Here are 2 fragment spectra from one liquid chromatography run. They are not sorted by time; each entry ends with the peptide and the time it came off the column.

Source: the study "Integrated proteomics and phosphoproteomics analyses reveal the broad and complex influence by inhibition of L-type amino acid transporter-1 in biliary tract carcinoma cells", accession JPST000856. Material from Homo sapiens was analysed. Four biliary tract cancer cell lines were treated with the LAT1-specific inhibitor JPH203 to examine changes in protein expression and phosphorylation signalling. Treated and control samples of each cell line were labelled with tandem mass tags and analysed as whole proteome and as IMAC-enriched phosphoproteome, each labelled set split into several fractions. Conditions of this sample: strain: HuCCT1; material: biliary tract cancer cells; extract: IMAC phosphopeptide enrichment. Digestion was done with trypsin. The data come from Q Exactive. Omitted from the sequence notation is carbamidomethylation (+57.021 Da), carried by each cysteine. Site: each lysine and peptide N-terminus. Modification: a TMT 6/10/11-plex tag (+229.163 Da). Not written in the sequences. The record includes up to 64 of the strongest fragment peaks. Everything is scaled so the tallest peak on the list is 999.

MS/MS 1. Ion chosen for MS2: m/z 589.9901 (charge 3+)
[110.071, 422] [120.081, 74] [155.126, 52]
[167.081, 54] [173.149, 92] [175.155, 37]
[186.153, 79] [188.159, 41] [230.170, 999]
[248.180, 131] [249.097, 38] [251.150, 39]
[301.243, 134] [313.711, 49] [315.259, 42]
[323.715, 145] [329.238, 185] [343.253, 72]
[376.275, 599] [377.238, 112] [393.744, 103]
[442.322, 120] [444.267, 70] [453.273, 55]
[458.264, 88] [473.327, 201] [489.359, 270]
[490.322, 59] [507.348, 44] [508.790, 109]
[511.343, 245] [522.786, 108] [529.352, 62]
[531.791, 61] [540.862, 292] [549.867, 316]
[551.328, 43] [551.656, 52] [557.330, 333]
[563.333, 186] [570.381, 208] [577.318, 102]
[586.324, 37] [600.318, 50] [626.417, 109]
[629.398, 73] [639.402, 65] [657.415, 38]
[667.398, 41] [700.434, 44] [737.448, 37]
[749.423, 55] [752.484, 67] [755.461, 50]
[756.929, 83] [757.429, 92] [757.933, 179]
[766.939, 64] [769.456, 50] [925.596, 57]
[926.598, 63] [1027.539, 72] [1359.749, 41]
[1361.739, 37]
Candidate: FLRAS(ph)EEHLK, probability 0.99
Peak labels: 110.071 H immonium | 120.081 F immonium | 230.170 whole tag | 313.711 y3 2+ | 323.715 b3 2+ | 376.275 y1 | 377.238 b1 | 393.744 b5-H3PO4 2+ | 458.264 b6-H3PO4 2+ | 489.359 y2 | 490.322 b2 | 522.786 b7-H3PO4 2+ | 557.330 prec-H3PO4 3+ | 626.417 y3 | 629.398 b3-NH3 | 700.434 b4-NH3 | 737.448 y4-H2O | 755.461 y4
RT (min): 62.2

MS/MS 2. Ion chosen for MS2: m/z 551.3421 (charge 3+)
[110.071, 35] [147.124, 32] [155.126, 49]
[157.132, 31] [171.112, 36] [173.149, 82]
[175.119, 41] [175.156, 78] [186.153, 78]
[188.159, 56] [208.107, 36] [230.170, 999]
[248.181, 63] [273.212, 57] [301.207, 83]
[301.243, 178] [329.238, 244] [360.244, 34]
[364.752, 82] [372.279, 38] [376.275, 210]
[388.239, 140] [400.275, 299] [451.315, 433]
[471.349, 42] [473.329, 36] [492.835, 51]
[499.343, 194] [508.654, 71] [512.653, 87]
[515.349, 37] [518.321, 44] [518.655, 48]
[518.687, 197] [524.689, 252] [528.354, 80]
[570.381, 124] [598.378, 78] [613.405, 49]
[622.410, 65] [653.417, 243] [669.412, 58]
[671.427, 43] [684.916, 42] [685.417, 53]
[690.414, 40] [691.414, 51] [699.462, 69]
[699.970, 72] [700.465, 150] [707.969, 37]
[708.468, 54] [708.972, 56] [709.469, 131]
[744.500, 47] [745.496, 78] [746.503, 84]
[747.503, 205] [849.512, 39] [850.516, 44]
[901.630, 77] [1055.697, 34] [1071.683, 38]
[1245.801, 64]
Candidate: VAVAT(ph)PAKK, probability 0.99
Peak labels: 230.170 whole tag | 301.243 a1 | 329.238 b1 | 372.279 a2 | 376.275 y1 | 400.275 b2 | 451.315 y4 2+ | 471.349 a3 | 492.835 y5-H3PO4 2+ | 499.343 b3 | 518.687 prec-H3PO4 3+ | 528.354 y6-H3PO4 2+ | 570.381 b4 | 613.405 y8-H3PO4 2+ | 653.417 b5-H3PO4 | 901.630 y4 | 1055.697 y6-H3PO4
RT (min): 52.1